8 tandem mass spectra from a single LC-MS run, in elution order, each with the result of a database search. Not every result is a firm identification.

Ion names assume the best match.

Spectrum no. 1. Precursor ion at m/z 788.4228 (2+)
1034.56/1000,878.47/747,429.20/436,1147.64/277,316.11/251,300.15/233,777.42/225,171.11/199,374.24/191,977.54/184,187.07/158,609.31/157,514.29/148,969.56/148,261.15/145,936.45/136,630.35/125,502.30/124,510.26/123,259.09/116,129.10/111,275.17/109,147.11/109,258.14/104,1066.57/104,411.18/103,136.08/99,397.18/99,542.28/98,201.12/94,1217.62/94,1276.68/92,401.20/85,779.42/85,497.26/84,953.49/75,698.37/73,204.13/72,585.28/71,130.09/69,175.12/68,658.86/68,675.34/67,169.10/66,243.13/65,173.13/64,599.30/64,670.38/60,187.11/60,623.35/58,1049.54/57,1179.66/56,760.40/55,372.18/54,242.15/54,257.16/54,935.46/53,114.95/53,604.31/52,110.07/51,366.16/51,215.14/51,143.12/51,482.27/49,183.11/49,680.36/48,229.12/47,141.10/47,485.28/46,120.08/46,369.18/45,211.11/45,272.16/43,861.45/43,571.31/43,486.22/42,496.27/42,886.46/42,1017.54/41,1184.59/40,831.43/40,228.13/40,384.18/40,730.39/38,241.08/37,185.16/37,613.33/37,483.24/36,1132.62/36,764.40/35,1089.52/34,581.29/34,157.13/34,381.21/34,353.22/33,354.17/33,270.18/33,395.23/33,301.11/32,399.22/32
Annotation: none
Top candidate: no reliable match

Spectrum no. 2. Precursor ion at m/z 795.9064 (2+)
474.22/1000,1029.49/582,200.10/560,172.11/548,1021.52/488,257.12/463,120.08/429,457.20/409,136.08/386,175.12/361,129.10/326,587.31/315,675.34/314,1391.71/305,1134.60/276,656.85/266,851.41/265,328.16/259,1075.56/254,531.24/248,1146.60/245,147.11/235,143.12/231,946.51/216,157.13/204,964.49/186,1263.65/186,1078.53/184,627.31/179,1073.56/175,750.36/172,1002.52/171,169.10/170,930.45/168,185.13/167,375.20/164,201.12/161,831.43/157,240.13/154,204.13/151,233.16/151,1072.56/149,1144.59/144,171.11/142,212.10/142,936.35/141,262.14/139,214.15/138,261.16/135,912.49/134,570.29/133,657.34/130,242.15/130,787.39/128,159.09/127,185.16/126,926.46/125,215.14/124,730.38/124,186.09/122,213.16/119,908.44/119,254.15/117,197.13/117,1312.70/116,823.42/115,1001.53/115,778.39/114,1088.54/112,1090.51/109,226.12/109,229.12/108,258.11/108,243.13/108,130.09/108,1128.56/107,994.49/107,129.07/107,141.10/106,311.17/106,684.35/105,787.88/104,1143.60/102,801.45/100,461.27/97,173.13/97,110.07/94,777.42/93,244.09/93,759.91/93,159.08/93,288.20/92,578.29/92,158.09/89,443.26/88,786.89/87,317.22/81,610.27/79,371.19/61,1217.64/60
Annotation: 147.11 -> y1 +K, 262.14 -> y2 +D, 474.22 -> y4 +PD, 587.31 -> y5 +L, 750.36 -> y6 +Y, 851.41 -> y7 +T, 964.49 -> y8 +I, 1021.52 -> y9 +G, 1134.60 -> y10 +L, 1263.65 -> y11 +E, 1391.71 -> y13 +GA, 129.07 -> b1 +(cam)-A, 200.10 -> b2 +A, 257.12 -> b3 +G, 328.16 -> b4 +A, 457.20 -> b5 +E, 570.29 -> b6 +L, 627.31 -> b7 +G, 129.10 -> y1-H2O, 130.09 -> y1-NH3, 823.42 -> b9-H2O, 172.11 -> a2, 786.89 -> precursor-H2O 2+, 787.39 -> precursor-NH3 2+, 258.11 -> GAE internal, 371.19 -> GAEL internal, 136.08 -> immonium Y
Top candidate: (cam)-AAGAELGITYLPDDK
Estimated probability: 90%
Alternatives: nothing close
Chemical formula: C70H111N17O25
Error: +2.9 ppm
Matched intensity: 41%

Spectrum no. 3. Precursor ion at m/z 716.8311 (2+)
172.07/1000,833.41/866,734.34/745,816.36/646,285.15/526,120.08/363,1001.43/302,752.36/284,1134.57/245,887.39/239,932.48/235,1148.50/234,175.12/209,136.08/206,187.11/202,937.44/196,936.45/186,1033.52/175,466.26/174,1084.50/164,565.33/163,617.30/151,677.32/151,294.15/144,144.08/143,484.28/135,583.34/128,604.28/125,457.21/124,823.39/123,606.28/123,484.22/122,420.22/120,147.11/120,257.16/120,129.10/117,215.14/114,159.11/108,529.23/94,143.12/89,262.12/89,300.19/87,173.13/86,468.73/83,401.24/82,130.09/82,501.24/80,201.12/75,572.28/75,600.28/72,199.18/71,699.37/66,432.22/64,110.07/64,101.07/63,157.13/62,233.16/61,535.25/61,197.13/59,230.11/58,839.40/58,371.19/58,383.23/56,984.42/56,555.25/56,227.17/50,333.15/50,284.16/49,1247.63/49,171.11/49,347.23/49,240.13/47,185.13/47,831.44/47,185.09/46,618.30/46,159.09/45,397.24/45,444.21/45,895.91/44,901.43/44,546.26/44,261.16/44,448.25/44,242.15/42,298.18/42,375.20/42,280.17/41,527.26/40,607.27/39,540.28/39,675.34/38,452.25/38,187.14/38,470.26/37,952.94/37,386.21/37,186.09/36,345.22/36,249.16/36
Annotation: 147.11 -> y1 +K, 294.15 -> y2 +M(ox), 457.21 -> y3 +Y, 604.28 -> y4 +F, 816.36 -> y6 +PD, 887.39 -> y7 +A, 1001.43 -> y8 +N, 1148.50 -> y9 +F, 172.07 -> b2 +(cam)-GG, 285.15 -> b3 +L, 432.22 -> b4 +F, 546.26 -> b5 +N, 617.30 -> b6 +A, 129.10 -> y1-H2O, 130.09 -> y1-NH3, 540.28 -> y4-CH4SO, 752.36 -> y6-CH4SO, 823.39 -> y7-CH4SO, 937.44 -> y8-CH4SO, 984.42 -> y8-NH3, 1084.50 -> y9-CH4SO, 529.23 -> b5-NH3, 600.28 -> b6-NH3, 144.08 -> a2, 257.16 -> a3, 333.15 -> FNA internal, 375.20 -> LFN internal, 120.08 -> immonium F, 136.08 -> immonium Y
Top candidate: (cam)-GGLFNAPDFYM(ox)K
Estimated probability: 65%
Alternatives: nothing close

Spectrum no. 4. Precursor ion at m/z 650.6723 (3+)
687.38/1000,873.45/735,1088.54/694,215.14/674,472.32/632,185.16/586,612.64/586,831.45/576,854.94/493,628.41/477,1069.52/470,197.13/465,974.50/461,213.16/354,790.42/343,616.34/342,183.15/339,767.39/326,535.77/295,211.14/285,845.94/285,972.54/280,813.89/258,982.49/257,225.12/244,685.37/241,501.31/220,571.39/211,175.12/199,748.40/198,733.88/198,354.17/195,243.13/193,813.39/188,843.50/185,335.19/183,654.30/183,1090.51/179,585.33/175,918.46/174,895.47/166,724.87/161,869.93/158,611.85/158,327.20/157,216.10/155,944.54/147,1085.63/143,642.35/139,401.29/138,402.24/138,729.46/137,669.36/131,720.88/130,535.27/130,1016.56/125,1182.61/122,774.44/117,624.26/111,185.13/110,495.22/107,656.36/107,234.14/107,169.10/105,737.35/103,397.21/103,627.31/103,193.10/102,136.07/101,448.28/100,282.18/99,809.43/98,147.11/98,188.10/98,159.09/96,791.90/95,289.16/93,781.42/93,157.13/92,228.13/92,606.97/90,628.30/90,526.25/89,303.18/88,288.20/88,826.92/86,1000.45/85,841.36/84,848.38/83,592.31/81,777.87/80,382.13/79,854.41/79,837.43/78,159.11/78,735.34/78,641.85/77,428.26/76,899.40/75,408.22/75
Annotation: 147.11 -> y1 +K, 234.14 -> y2 +S, 335.19 -> y3 +T, 585.33 -> y5 +HI, 748.40 -> y6 +Y, 895.47 -> y7 +F, 982.49 -> y8 +S, 1069.52 -> y9 +S, 535.27 -> y9 2+, 1182.61 -> y10 +I, 777.87 -> y13 2+ +DEQ, 813.39 -> y14 2+ +A, 869.93 -> y15 2+ +L, 918.46 -> y16 2+ +P, 612.64 -> y16 3+, 211.14 -> b2 +IP, 767.39 -> b7, 183.15 -> a2, 136.07 -> immonium Y, 535.77 -> y9 2+ isotope, 813.89 -> y14 2+ isotope
Top candidate: IPLADEQISSFYHITSK via the M+1 peak
Estimated probability: 99%
Alternatives: nothing close
Chemical formula: C89H137N21O28
Matched intensity: 23%

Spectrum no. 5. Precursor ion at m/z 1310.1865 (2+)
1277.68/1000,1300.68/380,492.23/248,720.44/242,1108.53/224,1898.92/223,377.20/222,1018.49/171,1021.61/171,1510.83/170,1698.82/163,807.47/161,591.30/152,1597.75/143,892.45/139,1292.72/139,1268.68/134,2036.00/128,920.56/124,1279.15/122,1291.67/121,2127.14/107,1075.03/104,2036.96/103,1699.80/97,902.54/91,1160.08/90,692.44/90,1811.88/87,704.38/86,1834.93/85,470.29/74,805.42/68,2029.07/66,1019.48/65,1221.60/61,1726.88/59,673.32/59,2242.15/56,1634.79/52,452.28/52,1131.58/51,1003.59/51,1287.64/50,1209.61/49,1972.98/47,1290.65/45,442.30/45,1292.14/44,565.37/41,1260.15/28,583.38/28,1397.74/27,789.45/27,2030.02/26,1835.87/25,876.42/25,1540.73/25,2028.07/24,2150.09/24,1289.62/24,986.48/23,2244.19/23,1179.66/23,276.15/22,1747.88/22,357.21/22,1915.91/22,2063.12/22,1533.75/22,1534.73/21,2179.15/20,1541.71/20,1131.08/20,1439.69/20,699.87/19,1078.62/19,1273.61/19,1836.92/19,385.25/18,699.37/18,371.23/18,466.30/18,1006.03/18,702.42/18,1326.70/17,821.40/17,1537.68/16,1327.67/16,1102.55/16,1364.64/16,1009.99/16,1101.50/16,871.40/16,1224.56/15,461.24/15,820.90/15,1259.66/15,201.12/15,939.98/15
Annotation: 276.15 -> y2 +EK, 377.20 -> y3 +T, 492.23 -> y4 +D, 591.30 -> y5 +V, 704.38 -> y6 +L, 805.42 -> y7 +T, 892.45 -> y8 +S, 1108.53 -> y10 +SE, 1221.60 -> y11 +I, 1439.69 -> y13 +M(ox)A, 1540.73 -> y14 +T, 1597.75 -> y15 +G, 1698.82 -> y16 +T, 1811.88 -> y17 +L, 1898.92 -> y18 +S, 2036.00 -> y19 +H, 1018.49 -> y19 2+, 1075.03 -> y20 2+ +L, 1131.58 -> y21 2+ +I, 1160.08 -> y22 2+ +G, 1209.61 -> y23 2+ +V, 1260.15 -> y24 2+ +T, 201.12 -> b2 +VT, 357.21 -> b4 +VG, 470.29 -> b5 +I, 583.38 -> b6 +L, 720.44 -> b7 +H, 807.47 -> b8 +S, 920.56 -> b9 +L, 1021.61 -> b10 +T, 1078.62 -> b11 +G, 1179.66 -> b12 +T, 1326.70 -> b13 +M(ox), 1397.74 -> b14 +A, 699.37 -> b14 2+, 1510.83 -> b15 +I, 1726.88 -> b17 +SE, 2028.07 -> b20 +STL, 2127.14 -> b21 +V, 2242.15 -> b22 +D, 1533.75 -> y15-CH4SO, 1747.88 -> y17-CH4SO, 1834.93 -> y18-CH4SO, 1009.99 -> y19-NH3 2+, 452.28 -> b5-H2O, 565.37 -> b6-H2O, 702.42 -> b7-H2O, 789.45 -> b8-H2O, 902.54 -> b9-H2O, 1003.59 -> b10-H2O, 2063.12 -> b21-CH4SO, 442.30 -> a5, 692.44 -> a7, 1277.68 -> precursor-CH4SO 2+, 1300.68 -> precursor-H2O 2+, 371.23 -> TVGI internal, 699.87 -> b14 2+ isotope, 2029.07 -> b20 isotope
Top candidate: VTVGILHSLTGTM(ox)AISESTLVDTEK via the M+1 peak
Estimated probability: 99%
Alternatives: nothing close
Chemical formula: C112H192N28O41S
Matched intensity: 78%

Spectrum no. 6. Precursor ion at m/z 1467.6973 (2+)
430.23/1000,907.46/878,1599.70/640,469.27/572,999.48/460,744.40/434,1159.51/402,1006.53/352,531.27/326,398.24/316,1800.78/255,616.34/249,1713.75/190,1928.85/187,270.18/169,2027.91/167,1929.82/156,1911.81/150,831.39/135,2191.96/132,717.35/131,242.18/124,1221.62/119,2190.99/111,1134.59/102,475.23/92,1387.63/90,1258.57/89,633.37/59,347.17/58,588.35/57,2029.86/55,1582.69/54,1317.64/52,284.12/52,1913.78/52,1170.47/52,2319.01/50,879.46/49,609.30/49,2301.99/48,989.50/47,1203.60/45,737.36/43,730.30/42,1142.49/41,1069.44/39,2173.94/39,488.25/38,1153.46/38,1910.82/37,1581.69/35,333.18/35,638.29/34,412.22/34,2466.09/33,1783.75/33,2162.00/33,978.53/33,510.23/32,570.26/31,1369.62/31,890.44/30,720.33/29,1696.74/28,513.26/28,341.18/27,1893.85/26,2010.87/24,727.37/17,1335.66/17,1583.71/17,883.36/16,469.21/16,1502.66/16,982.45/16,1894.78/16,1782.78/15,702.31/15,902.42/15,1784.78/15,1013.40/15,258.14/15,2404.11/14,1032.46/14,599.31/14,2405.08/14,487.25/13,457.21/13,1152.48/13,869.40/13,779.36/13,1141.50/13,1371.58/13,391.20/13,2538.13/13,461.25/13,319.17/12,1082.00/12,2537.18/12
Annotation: 333.18 -> y3 +GEK, 430.23 -> y4 +P, 531.27 -> y5 +T, 717.35 -> y6 +W, 831.39 -> y7 +N, 902.42 -> y8 +A, 999.48 -> y9 +P, 1159.51 -> y10 +C(cam), 1258.57 -> y11 +V, 1387.63 -> y12 +E, 1502.66 -> y13 +D, 1599.70 -> y14 +P, 1713.75 -> y15 +N, 1800.78 -> y16 +S, 1928.85 -> y17 +Q, 2027.91 -> y18 +V, 2319.01 -> y20 +QY, 2466.09 -> y21 +F, 270.18 -> b2 +(cam)-VL, 398.24 -> b3 +Q, 469.27 -> b4 +A, 616.34 -> b5 +F, 744.40 -> b6 +Q, 907.46 -> b7 +Y, 1006.53 -> b8 +V, 1134.59 -> b9 +Q, 1221.62 -> b10 +S, 1335.66 -> b11 +N, 2404.11 -> b20, 258.14 -> y2-H2O, 412.22 -> y4-H2O, 513.26 -> y5-H2O, 982.45 -> y9-NH3, 1141.50 -> y10-H2O, 1142.49 -> y10-NH3, 1369.62 -> y12-H2O, 1581.69 -> y14-H2O, 1582.69 -> y14-NH3, 1782.78 -> y16-H2O, 1783.75 -> y16-NH3, 1910.82 -> y17-H2O, 1911.81 -> y17-NH3, 2010.87 -> y18-NH3, 2173.94 -> y19-NH3, 2301.99 -> y20-NH3, 599.31 -> b5-NH3, 727.37 -> b6-NH3, 890.44 -> b7-NH3, 989.50 -> b8-NH3, 1203.60 -> b10-H2O, 242.18 -> a2, 588.35 -> a5, 879.46 -> a7, 284.12 -> PGE internal, 347.17 -> QAF internal, 391.20 -> QYV internal, 475.23 -> QAFQ internal, 510.23 -> AFQY internal, 570.26 -> PANWT internal
Top candidate: (cam)-VLQAFQYVQSNPDEVC(cam)PANWTPGEK
Estimated probability: 75%
Alternatives: nothing close

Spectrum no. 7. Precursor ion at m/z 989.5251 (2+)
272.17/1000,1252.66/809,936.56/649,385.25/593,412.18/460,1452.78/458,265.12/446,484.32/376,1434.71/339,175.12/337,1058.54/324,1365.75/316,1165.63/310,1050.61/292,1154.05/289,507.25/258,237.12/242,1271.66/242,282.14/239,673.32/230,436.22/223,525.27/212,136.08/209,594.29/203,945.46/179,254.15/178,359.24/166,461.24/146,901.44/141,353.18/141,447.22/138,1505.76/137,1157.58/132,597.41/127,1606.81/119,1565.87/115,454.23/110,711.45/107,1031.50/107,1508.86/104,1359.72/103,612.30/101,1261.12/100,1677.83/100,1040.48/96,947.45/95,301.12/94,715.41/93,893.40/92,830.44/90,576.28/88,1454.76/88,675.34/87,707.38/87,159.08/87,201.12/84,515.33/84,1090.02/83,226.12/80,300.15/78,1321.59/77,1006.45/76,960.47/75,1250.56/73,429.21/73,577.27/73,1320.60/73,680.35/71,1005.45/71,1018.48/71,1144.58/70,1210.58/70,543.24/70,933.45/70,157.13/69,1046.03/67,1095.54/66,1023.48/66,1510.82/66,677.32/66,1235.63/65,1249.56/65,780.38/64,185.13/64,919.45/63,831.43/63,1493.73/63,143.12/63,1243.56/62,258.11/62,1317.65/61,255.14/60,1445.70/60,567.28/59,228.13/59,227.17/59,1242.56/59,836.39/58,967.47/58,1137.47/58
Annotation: 175.12 -> y1 +R, 272.17 -> y2 +P, 385.25 -> y3 +L, 484.32 -> y4 +V, 597.41 -> y5 +I, 711.45 -> y6 +N, 936.56 -> y8 +PQ, 1050.61 -> y9 +N, 1165.63 -> y10 +D, 1252.66 -> y11 +S, 1365.75 -> y12 +L, 1452.78 -> y13 +S, 1565.87 -> y14 +L, 265.12 -> b2 +TY, 412.18 -> b3 +F, 525.27 -> b4 +L, 612.30 -> b5 +S, 1493.73 -> b13, 255.14 -> y2-NH3, 1235.63 -> y11-NH3, 507.25 -> b4-H2O, 594.29 -> b5-H2O, 707.38 -> b6-H2O, 1023.48 -> b9-H2O, 1249.56 -> b11-NH3, 237.12 -> a2, 201.12 -> LS internal, 226.12 -> PQ internal, 228.13 -> NI internal, 136.08 -> immonium Y, 1250.56 -> b11-NH3 isotope
Top candidate: TYFLSLSDNPQNIVLPR via the M+1 peak
Estimated probability: 99%
Alternatives: nothing close
Chemical formula: C90H141N23O27
Matched intensity: 53%

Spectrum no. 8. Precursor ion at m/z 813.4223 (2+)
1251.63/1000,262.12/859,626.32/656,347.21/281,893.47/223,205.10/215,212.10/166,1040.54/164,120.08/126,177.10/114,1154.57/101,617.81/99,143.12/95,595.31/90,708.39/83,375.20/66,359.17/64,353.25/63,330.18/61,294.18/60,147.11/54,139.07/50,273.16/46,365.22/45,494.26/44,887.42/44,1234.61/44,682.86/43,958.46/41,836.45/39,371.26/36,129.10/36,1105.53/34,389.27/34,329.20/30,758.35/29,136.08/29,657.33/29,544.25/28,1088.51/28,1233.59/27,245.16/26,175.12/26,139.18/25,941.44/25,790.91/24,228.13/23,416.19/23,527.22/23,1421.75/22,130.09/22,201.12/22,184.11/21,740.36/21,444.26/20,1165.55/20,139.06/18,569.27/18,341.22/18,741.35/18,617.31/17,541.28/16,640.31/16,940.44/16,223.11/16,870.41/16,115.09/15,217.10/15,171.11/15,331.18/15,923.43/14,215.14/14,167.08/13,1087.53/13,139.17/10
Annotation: 147.11 -> y1 +K, 294.18 -> y2 +F, 365.22 -> y3 +A, 494.26 -> y4 +E, 595.31 -> y5 +T, 708.39 -> y6 +L, 836.45 -> y7 +Q, 893.47 -> y8 +G, 1040.54 -> y9 +F, 1154.57 -> y10 +N, 1251.63 -> y11 +P, 626.32 -> y11 2+, 682.86 -> y12 2+ +L, 1421.75 -> y13 +G, 205.10 -> b2 +GF, 262.12 -> b3 +G, 375.20 -> b4 +L, 129.10 -> y1-H2O, 130.09 -> y1-NH3, 347.21 -> y3-H2O, 1234.61 -> y11-NH3, 617.31 -> y11-H2O 2+, 617.81 -> y11-NH3 2+, 569.27 -> b6-NH3, 177.10 -> a2, 143.12 -> GL-CO internal, 171.11 -> GL internal, 184.11 -> PN-CO internal, 212.10 -> PN internal, 215.14 -> LT internal, 359.17 -> PNF internal, 416.19 -> PNFG internal, 544.25 -> PNFGQ internal, 657.33 -> PNFGQL internal, 120.08 -> immonium F
Top candidate: GFGLPNFGQLTEAFK
Estimated probability: 99%
Alternatives: nothing close
Chemical formula: C77H112N18O21
Error: +3.1 ppm
Matched intensity: 83%
Specificity: one end was not made by the enzyme

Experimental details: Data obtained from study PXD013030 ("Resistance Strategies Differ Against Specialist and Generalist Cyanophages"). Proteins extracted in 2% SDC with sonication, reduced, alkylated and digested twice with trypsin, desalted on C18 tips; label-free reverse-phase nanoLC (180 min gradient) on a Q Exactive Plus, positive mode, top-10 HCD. The proteins underwent trypsin digestion. Which fragmentation method? HCD.